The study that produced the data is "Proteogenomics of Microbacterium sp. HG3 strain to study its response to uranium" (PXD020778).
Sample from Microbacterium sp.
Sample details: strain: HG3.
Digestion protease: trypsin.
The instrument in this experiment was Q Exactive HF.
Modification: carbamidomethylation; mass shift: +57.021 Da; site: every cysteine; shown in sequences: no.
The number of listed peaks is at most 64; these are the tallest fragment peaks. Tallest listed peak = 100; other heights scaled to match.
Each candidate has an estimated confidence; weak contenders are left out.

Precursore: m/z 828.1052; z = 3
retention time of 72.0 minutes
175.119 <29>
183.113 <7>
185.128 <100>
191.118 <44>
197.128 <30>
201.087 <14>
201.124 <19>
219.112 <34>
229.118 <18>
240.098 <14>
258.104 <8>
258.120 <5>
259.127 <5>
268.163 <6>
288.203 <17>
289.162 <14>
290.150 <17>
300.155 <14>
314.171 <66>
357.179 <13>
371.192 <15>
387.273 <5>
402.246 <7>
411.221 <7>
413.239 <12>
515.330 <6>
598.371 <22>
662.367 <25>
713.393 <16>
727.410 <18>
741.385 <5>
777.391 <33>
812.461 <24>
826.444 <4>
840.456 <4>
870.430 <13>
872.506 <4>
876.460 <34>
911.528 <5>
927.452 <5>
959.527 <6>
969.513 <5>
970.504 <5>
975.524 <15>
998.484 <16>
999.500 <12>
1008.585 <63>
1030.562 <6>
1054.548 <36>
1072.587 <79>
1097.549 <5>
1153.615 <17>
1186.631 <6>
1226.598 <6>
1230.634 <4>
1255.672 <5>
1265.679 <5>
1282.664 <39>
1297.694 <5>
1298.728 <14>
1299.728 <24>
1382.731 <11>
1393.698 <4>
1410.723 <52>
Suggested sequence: IAEVAADRVEVEQPVVDM(ox)IINR
Match confidence: secure
Modified residues: oxidation on M18; Molecular formula: C106H180N30O36S; Mass error: +1.6 ppm; Explained intensity: 72%; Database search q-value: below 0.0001; Observed mass: 2481.294 Da; Order taken from the database: I1-A2, A5-R8, V9-E10
Peak identities:
m/z 175.12: y(1)
m/z 185.13: b(2)
m/z 197.13: PV internal
m/z 201.09: AE internal
m/z 201.12: EV-CO internal
m/z 229.12: EV internal
m/z 289.16: y(2)
m/z 300.16: AEV internal
m/z 314.17: b(3)
m/z 357.18: VEQ internal
m/z 371.19: AEVA internal
m/z 402.25: y(3)
m/z 411.22: PVVD internal
m/z 413.24: b(4)
m/z 515.33: y(4)
m/z 598.37: y(5)-CH4SO
m/z 662.37: y(5)
m/z 713.39: y(6)-CH4SO
m/z 777.39: y(6)
m/z 812.46: y(7)-CH4SO
m/z 826.44: b(8)
m/z 876.46: y(7)
m/z 911.53: y(8)-CH4SO
m/z 975.52: y(8)
m/z 1008.59: y(9)-CH4SO
m/z 1054.55: b(10)
m/z 1072.59: y(9)
m/z 1153.62: b(11)
m/z 1265.68: y(11)-CH4SO
m/z 1282.66: b(12)
m/z 1382.73: a(13)
m/z 1393.70: b(13)-NH3
m/z 1410.72: b(13)